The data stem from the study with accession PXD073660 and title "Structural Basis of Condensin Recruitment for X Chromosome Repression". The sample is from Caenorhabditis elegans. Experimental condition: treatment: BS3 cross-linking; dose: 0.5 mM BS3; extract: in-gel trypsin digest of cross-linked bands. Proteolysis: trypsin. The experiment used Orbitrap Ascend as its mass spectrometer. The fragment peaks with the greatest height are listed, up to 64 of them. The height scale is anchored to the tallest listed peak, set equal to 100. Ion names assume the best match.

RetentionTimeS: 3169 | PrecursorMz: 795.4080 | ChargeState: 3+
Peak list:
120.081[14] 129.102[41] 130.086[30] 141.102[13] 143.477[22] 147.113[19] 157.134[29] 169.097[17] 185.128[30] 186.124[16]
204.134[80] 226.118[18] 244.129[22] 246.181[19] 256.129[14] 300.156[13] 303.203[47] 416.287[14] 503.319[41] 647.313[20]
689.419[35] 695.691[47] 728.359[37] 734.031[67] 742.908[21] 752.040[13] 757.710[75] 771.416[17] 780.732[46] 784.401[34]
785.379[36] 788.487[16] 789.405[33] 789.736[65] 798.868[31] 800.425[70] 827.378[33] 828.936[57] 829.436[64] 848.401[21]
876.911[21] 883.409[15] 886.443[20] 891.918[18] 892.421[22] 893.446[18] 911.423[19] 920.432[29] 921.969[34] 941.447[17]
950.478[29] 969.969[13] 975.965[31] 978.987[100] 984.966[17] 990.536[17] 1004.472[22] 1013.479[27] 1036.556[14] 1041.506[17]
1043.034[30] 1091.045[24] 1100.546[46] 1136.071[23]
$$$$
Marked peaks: none made
Peptide call: no peptide assigned